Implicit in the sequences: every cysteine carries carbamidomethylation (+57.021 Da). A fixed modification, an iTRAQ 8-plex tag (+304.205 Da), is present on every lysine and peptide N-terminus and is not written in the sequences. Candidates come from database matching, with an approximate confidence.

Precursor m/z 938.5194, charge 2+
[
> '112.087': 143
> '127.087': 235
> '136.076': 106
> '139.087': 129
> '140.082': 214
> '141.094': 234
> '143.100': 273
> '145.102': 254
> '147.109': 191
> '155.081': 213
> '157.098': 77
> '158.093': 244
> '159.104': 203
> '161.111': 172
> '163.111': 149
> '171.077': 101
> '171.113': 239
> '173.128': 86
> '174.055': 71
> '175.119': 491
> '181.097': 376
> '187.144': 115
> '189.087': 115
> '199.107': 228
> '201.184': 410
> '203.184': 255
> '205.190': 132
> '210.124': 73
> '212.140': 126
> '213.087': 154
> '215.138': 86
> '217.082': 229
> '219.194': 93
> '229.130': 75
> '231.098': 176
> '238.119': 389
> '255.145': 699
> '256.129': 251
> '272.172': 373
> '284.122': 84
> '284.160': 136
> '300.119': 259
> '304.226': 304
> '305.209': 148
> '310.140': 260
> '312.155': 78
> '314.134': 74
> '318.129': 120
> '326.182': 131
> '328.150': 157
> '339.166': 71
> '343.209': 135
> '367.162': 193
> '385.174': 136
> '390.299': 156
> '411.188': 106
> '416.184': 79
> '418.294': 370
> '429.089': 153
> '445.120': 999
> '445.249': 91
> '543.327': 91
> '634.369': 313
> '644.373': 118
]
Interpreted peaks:
immonium R-NH3	112.087
y1-NH3+	158.093
y1+	175.119
internal-GPT-H2O	238.119
y2-NH3+	255.145
internal-GPT	256.129
y2+	272.172
internal-TDT-H2O	300.119
intact tag	305.209
internal-PTE-H2O	310.140
internal-TDT	318.129
y3-NH3+	326.182
internal-PTE	328.150
y3+	343.209
internal-GPTE	385.174
a1+	390.299
b1+	418.294
y5+	543.327
b3+	634.369
y6+	644.373
Plausible peptides:
#1 ITDTIGPTETSIAPR (very high)
Modifications: only the fixed ones | Molecular formula: C74[13C]7H138N21[15N]O28 | Monoisotopic mass: 1875.0256 Da | Error: -0.7 ppm | Explained intensity: 39% | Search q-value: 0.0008 | From protein: non-specific serine/threonine protein kinase (Bmp2k, A0A8I6GK59) | Position in protein: 354-368

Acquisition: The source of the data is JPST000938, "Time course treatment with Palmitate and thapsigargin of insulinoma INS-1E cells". Taxonomy: Rattus rattus. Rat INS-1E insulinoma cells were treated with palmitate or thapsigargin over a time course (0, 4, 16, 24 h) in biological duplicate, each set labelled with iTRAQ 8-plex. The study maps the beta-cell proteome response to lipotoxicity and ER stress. Recorded for this sample: material: INS-1E insulinoma cells; strain: INS-1E. Proteolysis: trypsin. Instrument used: LTQ Orbitrap Velos. Fragmentation used: HCD.